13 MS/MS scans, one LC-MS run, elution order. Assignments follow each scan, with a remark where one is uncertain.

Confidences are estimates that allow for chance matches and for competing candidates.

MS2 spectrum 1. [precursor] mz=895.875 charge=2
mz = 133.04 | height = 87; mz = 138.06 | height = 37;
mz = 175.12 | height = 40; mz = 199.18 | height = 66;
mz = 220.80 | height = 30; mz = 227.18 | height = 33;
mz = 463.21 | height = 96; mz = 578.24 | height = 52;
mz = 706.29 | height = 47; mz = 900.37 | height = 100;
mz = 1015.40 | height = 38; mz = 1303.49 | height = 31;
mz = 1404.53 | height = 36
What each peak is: y1 = 175.12, y3 = 463.21, y4 = 578.24, y5 = 706.29, y7 = 900.37, y8 = 1015.40, y10 = 1303.49, y11 = 1404.53, b2 = 227.18, a2 = 199.18, imm C(cam) = 133.04
Possible sequences:
#1 ILC[Carbamidomethyl]TC[Carbamidomethyl]QDGHQDC[Carbamidomethyl]QR 99%
Peptide ends: one end was not made by the enzyme

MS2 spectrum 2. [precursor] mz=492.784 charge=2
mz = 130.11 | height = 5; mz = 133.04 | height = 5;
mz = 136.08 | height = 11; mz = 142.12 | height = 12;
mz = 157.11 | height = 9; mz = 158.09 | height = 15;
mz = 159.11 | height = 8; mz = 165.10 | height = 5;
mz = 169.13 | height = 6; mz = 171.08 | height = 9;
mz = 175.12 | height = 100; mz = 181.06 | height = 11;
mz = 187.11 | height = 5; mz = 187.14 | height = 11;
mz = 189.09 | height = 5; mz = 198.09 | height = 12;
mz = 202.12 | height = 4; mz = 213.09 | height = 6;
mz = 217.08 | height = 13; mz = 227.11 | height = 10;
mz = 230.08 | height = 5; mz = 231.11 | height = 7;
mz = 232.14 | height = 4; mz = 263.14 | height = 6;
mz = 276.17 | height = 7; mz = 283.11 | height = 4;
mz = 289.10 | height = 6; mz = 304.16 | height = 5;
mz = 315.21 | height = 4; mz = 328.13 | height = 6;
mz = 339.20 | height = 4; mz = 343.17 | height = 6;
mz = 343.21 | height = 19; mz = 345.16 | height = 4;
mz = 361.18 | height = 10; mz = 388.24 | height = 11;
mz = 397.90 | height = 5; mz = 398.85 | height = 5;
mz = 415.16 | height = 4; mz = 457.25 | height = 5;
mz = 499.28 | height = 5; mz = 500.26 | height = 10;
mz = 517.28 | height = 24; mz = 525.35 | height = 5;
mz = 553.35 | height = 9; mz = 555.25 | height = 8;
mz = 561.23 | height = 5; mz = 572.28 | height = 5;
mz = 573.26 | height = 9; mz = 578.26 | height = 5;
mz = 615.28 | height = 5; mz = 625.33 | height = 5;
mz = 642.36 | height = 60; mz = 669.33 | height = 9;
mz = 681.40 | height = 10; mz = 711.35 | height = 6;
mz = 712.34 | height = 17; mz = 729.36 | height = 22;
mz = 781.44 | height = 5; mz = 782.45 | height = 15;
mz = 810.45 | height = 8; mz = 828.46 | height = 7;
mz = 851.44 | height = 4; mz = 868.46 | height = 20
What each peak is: y1 = 175.12, y2 = 304.16, y5 = 642.36, b2 = 187.11, b3 = 343.21, b5 = 553.35, b6 = 681.40, b7 = 810.45, y1-H2O = 157.11, y1-NH3 = 158.09, y5-NH3 = 625.33, y6-NH3 = 781.44, y7-NH3 = 868.46, a2 = 159.11, a3 = 315.21, a5 = 525.35, a7 = 782.45, int PLQ = 339.20
Possible sequences:
#1 VSRPLQER 95%
Peptide ends: one end was not made by the enzyme

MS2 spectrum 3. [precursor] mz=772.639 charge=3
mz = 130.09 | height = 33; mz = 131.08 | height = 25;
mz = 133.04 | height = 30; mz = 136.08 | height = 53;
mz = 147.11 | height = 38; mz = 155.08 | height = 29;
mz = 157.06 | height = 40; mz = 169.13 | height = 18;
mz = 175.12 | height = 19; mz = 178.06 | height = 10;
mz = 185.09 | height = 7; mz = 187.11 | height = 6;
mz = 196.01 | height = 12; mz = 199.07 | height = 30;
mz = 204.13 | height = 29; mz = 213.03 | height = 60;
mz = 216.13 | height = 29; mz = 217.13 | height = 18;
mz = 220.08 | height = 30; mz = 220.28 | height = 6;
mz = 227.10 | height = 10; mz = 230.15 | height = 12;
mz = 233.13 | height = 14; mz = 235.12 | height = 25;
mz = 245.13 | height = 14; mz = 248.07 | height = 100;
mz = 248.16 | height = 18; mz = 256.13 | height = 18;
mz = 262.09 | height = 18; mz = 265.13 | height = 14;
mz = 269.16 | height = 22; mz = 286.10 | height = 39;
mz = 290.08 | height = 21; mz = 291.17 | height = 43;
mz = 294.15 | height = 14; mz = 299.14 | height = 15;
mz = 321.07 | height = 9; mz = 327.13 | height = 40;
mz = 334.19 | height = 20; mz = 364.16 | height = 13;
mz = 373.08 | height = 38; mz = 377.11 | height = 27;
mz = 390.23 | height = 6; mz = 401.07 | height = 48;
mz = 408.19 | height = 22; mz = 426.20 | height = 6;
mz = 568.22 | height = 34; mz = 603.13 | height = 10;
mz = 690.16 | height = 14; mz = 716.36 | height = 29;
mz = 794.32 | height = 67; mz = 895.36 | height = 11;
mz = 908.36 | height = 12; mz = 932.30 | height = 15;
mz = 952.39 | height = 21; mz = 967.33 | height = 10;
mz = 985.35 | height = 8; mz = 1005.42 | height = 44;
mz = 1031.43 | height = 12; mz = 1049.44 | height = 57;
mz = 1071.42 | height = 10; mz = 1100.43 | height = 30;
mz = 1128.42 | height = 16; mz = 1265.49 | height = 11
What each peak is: y1 = 147.11, y2 = 248.16, y3 = 408.19, y4 = 568.22, y6 = 794.32, y7 = 895.36, y8 = 952.39, y9 = 1049.44, b2 = 248.07, b3 = 401.07, b5 = 603.13, b6 = 690.16, y1-NH3 = 130.09, y2-H2O = 230.15, y9-H2O = 1031.43, a2 = 220.08, a3 = 373.08, int PGT = 256.13, int PVH = 334.19, imm C(cam) = 133.04
Possible sequences:
#1 SC[Carbamidomethyl]ESDSPFPVHPGTPEC[Carbamidomethyl]C[Carbamidomethyl]TK with an aluminium ion in place of three protons (+23.958 Da) (unlocalised) 90%

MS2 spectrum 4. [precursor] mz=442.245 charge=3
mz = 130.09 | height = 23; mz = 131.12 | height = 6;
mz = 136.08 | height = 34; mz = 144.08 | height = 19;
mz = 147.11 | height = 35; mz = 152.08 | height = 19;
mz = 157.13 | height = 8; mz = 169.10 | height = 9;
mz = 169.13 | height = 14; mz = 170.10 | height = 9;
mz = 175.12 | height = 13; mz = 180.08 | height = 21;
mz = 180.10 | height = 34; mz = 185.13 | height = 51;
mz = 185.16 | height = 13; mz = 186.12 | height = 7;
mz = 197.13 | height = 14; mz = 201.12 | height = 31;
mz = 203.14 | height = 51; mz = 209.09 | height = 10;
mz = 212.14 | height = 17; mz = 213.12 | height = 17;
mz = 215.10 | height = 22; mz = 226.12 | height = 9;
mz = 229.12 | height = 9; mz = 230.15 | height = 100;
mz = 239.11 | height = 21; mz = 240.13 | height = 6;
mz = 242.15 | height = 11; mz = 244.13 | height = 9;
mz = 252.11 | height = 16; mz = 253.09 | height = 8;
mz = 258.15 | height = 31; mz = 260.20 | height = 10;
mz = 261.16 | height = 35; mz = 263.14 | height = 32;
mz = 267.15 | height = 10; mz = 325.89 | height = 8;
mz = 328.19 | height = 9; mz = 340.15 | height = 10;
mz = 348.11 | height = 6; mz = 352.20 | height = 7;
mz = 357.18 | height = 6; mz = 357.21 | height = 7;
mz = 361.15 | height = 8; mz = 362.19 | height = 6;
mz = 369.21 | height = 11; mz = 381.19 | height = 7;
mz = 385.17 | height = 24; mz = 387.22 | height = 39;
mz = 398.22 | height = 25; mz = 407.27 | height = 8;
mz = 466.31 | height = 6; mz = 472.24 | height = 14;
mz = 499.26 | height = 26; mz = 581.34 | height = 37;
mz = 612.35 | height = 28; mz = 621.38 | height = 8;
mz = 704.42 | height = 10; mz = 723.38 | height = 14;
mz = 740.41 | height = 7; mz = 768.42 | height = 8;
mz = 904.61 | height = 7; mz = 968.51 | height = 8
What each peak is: y1 = 147.11, y2 = 261.16, y3 = 398.22, y4 = 499.26, y5 = 612.35, y6 = 740.41, y8 = 968.51, b2 = 258.15, b3 = 357.21, b4 = 472.24, y1-NH3 = 130.09, y2-NH3 = 244.13, y3-NH3 = 381.19, y6-NH3 = 723.38, y6-NH3++ = 362.19, b2-H2O = 240.13, a2 = 230.15, int LVD = 328.19, int LTH = 352.20, int DLQ = 357.18
Possible sequences:
#1 [Carbamidomethyl]-SLVDLQLTHNK 75%

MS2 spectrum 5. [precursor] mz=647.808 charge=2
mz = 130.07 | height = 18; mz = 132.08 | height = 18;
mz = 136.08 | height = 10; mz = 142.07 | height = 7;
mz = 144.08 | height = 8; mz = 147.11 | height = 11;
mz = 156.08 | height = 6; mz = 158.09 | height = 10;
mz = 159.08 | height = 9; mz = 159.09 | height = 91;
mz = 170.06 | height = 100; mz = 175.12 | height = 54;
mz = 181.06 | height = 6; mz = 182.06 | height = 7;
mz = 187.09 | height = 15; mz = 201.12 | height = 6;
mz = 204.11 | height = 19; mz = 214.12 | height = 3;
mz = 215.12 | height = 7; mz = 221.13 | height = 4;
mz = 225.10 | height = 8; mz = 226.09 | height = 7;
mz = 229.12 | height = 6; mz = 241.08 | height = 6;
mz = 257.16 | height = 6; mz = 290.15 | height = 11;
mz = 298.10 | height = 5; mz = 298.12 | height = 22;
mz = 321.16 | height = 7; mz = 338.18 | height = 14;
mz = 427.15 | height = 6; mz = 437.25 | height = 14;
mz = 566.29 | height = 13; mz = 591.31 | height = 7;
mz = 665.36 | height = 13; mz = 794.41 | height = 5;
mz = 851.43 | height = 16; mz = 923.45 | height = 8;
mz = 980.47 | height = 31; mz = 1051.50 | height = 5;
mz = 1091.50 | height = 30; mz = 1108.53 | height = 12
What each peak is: y1 = 175.12, y2 = 338.18, y3 = 437.25, y4 = 566.29, y5 = 665.36, y6 = 851.43, y7 = 980.47, y8 = 1108.53, y1-NH3 = 158.09, y2-NH3 = 321.16, y8-NH3 = 1091.50, b2-NH3 = 298.12, int VE-CO = 201.12, int VE = 229.12, imm Y = 136.08, imm W = 159.09
Possible sequences:
#1 WQEE[Carbamidomethyl]VEVYR 60%
#2 WQE[Carbamidomethyl]EVEVYR 15%

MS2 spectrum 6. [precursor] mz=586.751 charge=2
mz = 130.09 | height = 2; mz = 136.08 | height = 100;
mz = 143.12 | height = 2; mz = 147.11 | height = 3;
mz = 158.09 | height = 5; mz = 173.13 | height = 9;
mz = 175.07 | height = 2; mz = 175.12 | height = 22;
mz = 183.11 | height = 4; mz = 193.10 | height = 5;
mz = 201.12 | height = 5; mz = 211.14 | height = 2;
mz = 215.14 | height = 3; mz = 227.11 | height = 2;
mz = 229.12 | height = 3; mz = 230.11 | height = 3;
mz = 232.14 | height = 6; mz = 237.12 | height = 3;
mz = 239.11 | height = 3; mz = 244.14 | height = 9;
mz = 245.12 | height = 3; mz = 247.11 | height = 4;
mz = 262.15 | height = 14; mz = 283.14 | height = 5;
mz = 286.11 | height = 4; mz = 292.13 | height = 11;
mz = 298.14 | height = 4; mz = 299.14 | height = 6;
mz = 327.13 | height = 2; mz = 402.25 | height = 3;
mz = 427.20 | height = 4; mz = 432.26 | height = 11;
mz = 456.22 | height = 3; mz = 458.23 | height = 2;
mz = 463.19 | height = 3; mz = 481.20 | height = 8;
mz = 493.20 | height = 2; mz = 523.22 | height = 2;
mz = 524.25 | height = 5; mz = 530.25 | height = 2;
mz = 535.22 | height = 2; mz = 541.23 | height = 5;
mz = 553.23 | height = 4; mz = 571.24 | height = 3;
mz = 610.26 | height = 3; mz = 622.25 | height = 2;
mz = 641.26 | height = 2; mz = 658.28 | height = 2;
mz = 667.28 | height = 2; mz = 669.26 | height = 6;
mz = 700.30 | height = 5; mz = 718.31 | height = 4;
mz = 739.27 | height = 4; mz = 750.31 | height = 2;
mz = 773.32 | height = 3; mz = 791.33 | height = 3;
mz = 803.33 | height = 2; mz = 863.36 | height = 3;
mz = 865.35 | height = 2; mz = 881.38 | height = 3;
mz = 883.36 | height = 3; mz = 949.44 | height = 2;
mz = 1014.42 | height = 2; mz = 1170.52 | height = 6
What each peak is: y1 = 175.12, y2 = 262.15, y4 = 432.26, y5 = 571.24, y6 = 718.31, y7 = 881.38, b3 = 292.13, y1-NH3 = 158.09, y2-H2O = 244.14, y2-NH3 = 245.12, y5-H2O = 553.23, y6-H2O = 700.30, y7-H2O = 863.36, int IS-CO = 173.13, int IS-H2O = 183.11, int IS = 201.12, int YY-CO = 299.14, int YY = 327.13, imm Y = 136.08
Possible sequences:
#1 AGYYFDGISR with an aluminium ion in place of three protons (+23.958 Da); the site is not settled 90%

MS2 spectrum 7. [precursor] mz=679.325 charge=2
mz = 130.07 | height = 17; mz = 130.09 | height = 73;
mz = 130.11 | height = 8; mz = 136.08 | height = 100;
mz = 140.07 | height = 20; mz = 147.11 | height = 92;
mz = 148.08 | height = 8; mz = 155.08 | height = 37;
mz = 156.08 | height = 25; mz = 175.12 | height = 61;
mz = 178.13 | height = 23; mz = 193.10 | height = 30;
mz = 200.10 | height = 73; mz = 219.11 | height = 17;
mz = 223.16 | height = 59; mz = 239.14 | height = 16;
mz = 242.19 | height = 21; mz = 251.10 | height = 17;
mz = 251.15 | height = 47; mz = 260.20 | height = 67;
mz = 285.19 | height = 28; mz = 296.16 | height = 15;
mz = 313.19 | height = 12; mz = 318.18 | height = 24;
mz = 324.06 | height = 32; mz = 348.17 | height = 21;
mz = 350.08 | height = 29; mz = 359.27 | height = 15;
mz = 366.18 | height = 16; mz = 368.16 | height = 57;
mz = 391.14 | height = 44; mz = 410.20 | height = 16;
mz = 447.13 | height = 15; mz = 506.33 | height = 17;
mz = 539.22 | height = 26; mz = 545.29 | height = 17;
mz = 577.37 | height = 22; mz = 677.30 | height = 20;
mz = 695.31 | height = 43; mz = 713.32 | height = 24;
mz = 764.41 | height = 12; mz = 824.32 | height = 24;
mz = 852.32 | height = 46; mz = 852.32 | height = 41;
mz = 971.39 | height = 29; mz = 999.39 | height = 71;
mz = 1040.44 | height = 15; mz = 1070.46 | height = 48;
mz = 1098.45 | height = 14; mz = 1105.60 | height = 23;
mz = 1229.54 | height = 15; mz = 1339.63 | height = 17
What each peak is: y1 = 147.11, y2 = 260.20, y3 = 359.27, y4 = 506.33, y5 = 577.37, b3 = 200.10, b4 = 313.19, b9 = 852.32, b10 = 999.39, b11 = 1098.45, y1-NH3 = 130.09, y2-H2O = 242.19, y6-NH3 = 713.32, b5-NH3 = 410.20, a4 = 285.19, a9 = 824.32, a10 = 971.39, a11 = 1070.46, int AFV = 318.18
Possible sequences:
#1 AGALNSNDAFVLK + a calcium ion in place of two protons (+37.947 Da) (site open) 90%

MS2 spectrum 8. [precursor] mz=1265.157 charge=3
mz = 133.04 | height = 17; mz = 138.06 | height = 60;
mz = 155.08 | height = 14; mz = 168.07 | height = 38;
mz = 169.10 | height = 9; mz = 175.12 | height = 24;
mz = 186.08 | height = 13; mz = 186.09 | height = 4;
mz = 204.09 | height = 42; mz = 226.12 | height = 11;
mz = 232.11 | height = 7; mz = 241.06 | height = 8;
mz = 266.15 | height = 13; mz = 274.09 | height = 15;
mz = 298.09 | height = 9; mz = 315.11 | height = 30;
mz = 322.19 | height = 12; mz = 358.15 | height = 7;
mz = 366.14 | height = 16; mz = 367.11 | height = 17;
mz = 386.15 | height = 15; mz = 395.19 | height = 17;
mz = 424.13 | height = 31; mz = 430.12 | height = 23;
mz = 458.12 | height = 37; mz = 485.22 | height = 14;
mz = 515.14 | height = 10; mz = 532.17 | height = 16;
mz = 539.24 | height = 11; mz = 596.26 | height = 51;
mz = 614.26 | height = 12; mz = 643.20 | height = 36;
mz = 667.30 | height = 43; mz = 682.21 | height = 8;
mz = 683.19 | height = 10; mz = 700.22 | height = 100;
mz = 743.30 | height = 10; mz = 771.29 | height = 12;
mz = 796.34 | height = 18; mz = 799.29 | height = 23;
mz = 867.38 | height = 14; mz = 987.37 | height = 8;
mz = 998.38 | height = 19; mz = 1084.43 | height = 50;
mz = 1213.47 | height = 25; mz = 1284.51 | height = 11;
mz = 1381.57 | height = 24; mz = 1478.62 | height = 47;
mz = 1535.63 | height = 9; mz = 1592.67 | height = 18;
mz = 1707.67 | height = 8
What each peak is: y1 = 175.12, y2 = 322.19, y4 = 539.24, y5 = 596.26, y6 = 667.30, y7 = 796.34, y8 = 867.38, y10 = 1084.43, y11 = 1213.47, y12 = 1284.51, y13 = 1381.57, y14 = 1478.62, y15 = 1535.63, y16 = 1592.67, y17 = 1707.67, b2 = 241.06, b3 = 298.09, b4 = 458.12, b5 = 515.14, b6 = 643.20, b7 = 700.22, b8 = 799.29, b10 = 998.38, b7-H2O = 682.21, b7-NH3 = 683.19, a4 = 430.12, a8 = 771.29, int PG = 155.08, int PA = 169.10, int GQ = 186.09, int PGA = 226.12, int PPA = 266.15, int PGC[Carbamidomethyl] = 315.11, int AGC[Carbamidomethyl]P = 386.15, int PPAE = 395.19, int PGAC[Carbamidomethyl]V = 485.22, int PGAC[Carbamidomethyl]VE = 614.26, imm C(cam) = 133.04
Possible sequences:
#1 C[Pyro-carbamidomethyl]PGC[Carbamidomethyl]GQGVQAGC[Carbamidomethyl]PGAC[Carbamidomethyl]VEEEDGGPPAEGC[Carbamidomethyl]AEAGGC[Carbamidomethyl]FR 75%

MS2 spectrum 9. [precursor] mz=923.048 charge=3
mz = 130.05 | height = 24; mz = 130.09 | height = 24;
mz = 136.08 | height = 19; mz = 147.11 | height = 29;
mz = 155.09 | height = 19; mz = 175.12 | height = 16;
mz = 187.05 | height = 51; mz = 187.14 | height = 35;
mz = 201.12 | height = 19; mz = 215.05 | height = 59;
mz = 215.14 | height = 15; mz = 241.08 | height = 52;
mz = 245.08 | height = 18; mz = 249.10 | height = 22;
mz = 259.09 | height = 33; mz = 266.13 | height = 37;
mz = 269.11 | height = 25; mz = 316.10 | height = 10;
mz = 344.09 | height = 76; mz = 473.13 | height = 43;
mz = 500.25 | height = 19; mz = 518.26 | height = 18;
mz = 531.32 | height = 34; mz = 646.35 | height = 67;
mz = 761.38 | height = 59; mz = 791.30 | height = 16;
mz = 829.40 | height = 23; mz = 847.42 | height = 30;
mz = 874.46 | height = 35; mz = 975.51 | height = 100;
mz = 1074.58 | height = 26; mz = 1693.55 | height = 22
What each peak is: y1 = 147.11, y4 = 531.32, y5 = 646.35, y6 = 761.38, y7 = 874.46, y8 = 975.51, y9 = 1074.58, b2 = 215.05, b3 = 344.09, b4 = 473.13, b14 = 1693.55, y1-NH3 = 130.09, a2 = 187.05, a3 = 316.10, int TL-CO = 187.14, int VT = 201.12, int TL = 215.14, int EE-H2O = 241.08, int DE = 245.08, int EE = 259.09, int HQ = 266.13, int MH = 269.11, int LDDR = 500.25
Possible sequences:
#1 C[Pyro-carbamidomethyl]AEESC[Carbamidomethyl]FMHQADDEVTLDDRLDK 40%

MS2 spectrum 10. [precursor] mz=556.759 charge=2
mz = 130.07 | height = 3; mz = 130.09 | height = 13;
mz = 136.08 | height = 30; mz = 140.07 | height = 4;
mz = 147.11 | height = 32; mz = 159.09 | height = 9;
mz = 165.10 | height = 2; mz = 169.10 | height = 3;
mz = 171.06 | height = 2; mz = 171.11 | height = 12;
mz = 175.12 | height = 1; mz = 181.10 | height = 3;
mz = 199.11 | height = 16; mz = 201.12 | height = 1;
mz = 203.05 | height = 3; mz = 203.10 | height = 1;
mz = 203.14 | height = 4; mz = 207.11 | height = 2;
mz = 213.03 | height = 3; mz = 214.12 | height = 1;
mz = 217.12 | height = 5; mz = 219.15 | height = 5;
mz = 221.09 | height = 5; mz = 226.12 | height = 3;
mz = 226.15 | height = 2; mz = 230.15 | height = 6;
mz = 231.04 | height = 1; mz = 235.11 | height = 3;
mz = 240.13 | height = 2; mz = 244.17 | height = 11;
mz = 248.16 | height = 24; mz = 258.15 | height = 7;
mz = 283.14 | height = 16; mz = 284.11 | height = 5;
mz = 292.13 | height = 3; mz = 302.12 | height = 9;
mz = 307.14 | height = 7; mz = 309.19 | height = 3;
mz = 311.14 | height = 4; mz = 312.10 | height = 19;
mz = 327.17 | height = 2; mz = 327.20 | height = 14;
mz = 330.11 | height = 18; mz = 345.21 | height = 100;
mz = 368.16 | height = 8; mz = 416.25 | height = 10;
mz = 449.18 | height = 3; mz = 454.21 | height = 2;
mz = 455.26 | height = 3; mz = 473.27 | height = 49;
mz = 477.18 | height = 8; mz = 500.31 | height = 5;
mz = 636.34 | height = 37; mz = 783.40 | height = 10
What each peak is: y1 = 147.11, y2 = 248.16, y3 = 345.21, y4 = 416.25, y5 = 473.27, y6 = 636.34, y7 = 783.40, b2 = 231.04, b3 = 330.11, b4 = 477.18, y1-NH3 = 130.09, y2-H2O = 230.15, y3-H2O = 327.20, y5-H2O = 455.26, b2-H2O = 213.03, b3-H2O = 312.10, a2 = 203.05, a3 = 302.12, a4 = 449.18, int AP = 169.10, int PT-CO = 171.11, int PT-H2O = 181.10, int PT = 199.11, int YG = 221.09, int GAP = 226.12, int FY-CO = 283.14, int YGA = 292.13, int FY = 311.14, int GAPT = 327.17, int FYG = 368.16, imm Y = 136.08
Possible sequences:
#1 C[Pyro-carbamidomethyl]SVFYGAPTK 75%

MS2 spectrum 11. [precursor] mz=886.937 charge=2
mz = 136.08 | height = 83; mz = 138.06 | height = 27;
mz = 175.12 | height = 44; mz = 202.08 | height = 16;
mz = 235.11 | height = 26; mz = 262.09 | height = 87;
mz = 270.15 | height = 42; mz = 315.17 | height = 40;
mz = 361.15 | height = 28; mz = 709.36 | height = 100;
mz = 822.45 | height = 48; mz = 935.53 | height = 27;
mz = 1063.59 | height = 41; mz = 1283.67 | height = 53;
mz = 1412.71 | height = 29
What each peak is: y1 = 175.12, y6 = 709.36, y7 = 822.45, y8 = 935.53, y9 = 1063.59, y11 = 1283.67, y12 = 1412.71, b2 = 262.09, b3 = 361.15, int SIN = 315.17, imm Y = 136.08
Possible sequences:
#1 TC[Carbamidomethyl]VEGYQLIGSINYR 99%
Peptide ends: one end was not made by the enzyme

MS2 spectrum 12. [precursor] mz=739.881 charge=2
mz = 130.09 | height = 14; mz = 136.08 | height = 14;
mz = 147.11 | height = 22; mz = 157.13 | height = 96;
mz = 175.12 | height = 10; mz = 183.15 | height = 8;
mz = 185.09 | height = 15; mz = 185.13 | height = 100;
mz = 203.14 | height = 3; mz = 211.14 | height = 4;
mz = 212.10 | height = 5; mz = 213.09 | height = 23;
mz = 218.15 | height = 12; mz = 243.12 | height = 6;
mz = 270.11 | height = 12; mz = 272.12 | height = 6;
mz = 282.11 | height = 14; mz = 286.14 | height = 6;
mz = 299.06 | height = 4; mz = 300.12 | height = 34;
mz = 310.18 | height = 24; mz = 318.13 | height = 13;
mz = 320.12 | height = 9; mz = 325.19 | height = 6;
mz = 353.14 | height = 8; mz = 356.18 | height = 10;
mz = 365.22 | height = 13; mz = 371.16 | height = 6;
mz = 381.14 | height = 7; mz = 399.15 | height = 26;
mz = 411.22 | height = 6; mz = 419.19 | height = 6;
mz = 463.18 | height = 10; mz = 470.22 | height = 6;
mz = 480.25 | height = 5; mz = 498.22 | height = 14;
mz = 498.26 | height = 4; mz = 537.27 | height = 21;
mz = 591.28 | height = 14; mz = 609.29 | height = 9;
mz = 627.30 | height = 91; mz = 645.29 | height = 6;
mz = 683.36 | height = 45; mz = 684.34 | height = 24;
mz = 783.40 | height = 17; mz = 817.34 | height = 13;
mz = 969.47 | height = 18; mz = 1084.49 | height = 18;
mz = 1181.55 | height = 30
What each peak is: y1 = 147.11, y2 = 218.15, y3 = 365.22, y4 = 480.25, y5 = 537.27, y6 = 684.34, y7 = 783.40, y9 = 969.47, y10 = 1084.49, y11 = 1181.55, y11++ = 591.28, b2 = 185.13, y1-NH3 = 130.09, a2 = 157.13, int LP-CO = 183.15, int PD-CO = 185.09, int LP = 211.14, int PD = 213.09, int PDG = 270.11, int GEV = 286.14, int FGD = 320.12, int PDGE = 399.15, int VFGD = 419.19, int PDGEV = 498.22, int PDGEVF = 645.29
Possible sequences:
#1 AILPDGEVFGDFAK 99%
Peptide ends: one end was not made by the enzyme

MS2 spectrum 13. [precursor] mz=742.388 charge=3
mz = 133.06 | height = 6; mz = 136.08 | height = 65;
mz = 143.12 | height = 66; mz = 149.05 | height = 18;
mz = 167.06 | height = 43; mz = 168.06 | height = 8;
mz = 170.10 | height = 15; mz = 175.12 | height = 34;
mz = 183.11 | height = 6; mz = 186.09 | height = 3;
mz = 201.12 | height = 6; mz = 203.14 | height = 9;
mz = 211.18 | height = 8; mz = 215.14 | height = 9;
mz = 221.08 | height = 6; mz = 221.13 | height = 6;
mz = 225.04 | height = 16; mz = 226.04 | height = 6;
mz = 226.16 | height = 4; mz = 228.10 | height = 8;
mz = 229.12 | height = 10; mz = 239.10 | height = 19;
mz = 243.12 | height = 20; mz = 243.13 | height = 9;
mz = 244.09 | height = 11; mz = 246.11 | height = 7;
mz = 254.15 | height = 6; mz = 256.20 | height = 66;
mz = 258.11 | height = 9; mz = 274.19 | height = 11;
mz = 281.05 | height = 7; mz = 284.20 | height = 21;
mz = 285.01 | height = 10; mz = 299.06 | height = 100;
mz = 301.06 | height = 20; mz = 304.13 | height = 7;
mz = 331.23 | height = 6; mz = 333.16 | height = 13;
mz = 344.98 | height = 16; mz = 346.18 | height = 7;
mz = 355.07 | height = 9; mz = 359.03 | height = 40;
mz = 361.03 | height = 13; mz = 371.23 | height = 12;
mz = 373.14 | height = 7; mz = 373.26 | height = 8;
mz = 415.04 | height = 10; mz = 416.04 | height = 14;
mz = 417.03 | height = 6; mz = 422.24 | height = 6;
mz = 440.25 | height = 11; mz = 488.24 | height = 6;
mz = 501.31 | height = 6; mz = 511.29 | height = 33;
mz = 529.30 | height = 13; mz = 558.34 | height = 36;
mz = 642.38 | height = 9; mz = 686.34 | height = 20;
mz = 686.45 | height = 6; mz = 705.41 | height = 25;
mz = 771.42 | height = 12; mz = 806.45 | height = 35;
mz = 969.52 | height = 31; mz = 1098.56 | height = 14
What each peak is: y1 = 175.12, y2 = 274.19, y3 = 373.26, y4 = 501.31, y5 = 558.34, y6 = 705.41, y7 = 806.45, y8 = 969.52, y9 = 1098.56, b2 = 284.20, b3 = 371.23, b5 = 529.30, b6 = 642.38, b7 = 771.42, b4-H2O = 440.25, b5-H2O = 511.29, a1 = 143.12, a2 = 256.20, int IS-H2O = 183.11, int GQ = 186.09, int IS = 201.12, int LE-CO = 215.14, int SSA-H2O = 228.10, int LD = 229.12, int LE = 243.13, int DQ = 244.09, int SSA = 246.11, int QE = 258.11, int FGQ = 333.16, int DQE = 373.14, imm Y = 136.08
Possible sequences:
#1 [Carbamidomethyl]-LISSALELDQEYTFGQVVR 70%

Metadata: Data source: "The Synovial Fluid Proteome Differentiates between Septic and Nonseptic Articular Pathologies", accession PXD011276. Source species: Equus caballus. Recorded for this sample: material: synovial fluid; health: healthy; collection: post mortem, abattoir; extract: ProteoMiner low-abundance protein enrichment, on-bead tryptic digest. Digestion enzyme: trypsin. Source instrument: Q Exactive.